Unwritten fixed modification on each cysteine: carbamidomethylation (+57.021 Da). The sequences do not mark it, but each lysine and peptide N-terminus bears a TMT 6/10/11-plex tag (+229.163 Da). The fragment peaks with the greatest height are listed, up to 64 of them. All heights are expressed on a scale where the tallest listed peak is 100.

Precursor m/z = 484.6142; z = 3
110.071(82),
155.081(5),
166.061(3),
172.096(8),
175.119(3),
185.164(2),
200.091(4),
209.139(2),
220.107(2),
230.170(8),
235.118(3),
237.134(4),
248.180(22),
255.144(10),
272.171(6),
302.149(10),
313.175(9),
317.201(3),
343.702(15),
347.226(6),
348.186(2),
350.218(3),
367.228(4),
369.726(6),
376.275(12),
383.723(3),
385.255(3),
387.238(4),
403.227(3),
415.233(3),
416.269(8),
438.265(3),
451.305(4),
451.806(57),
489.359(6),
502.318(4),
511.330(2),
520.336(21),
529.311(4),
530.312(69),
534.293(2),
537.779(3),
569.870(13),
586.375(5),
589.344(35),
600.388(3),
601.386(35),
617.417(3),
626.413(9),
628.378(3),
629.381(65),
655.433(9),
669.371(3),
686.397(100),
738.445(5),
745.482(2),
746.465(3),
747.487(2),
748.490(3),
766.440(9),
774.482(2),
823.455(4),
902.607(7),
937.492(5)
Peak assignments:
175.119: y1+ +R
272.171: y2+ +P
385.255: y3+ +L
589.344: y5+ +GF
686.397: y6+ +P
343.702: y6++
823.455: y7+ +H
317.201: b1+ +S
416.269: b2+ +V
530.312: b3+ +N
629.381: b4+ +V
766.440: b5+ +H
383.723: b5++
534.293: b8++ +PGF
255.144: y2-NH3+
669.371: y6-NH3+
502.318: a3+
601.386: a4+
738.445: a5+
155.081: internal-PG
209.139: internal-VH-CO
235.118: internal-HP
237.134: internal-VH
302.149: internal-PGF
415.233: internal-PGFL
110.071: imm H
230.170: intact tag
Peptide: SVNVHPGFLPR
Conf.: secure, 99%
Could also be: n/a
Modified residues: only the fixed ones | Calculated monoisotopic mass: 1450.8248 Da | Backbone bonds with an ion: 9 of 10 | Precursor neutral mass: 1450.821 Da | Order not fixed by the main ion series: G7-F8

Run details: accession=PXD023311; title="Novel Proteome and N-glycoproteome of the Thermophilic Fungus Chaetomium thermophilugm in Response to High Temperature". The sample derives from Thermochaetoides thermophila. Sample details: strain: CGMCC 3.17990; material: mycelium; medium: CCM medium; time: 3 days growth; temperature: 30, 50 and 55 °C mixed in one TMT set; fraction: 10. Digestion was done with trypsin. Mass spectrometer Q Exactive Plus, fragmentation HCD.